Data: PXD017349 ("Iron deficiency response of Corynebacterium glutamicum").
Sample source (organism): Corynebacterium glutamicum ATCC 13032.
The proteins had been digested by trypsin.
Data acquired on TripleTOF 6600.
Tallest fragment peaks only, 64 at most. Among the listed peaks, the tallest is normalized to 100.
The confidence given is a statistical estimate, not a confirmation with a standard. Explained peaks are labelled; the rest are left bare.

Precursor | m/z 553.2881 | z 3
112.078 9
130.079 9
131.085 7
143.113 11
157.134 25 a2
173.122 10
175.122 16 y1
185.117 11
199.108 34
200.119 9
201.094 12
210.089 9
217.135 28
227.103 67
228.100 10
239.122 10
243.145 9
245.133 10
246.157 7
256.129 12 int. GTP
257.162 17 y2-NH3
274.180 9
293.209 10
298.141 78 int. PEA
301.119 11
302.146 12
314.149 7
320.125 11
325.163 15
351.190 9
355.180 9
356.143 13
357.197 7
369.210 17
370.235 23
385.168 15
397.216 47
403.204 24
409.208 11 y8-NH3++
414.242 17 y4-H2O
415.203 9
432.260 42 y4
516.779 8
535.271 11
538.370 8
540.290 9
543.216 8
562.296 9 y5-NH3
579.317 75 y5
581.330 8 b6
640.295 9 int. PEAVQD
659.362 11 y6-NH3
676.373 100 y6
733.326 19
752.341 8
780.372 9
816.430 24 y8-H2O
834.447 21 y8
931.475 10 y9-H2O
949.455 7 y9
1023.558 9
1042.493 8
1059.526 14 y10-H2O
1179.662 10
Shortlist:
1. ALPEAVQDGTPFGTVR - 90%
Modifications: none | Error: -2.8 ppm | Intensity explained: 45% | Backbone bonds with an ion: 7 of 15 | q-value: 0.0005 | Neutral mass: 1656.842 Da | Order not fixed by the main ion series: A1-V6, G9-T10, G13-V15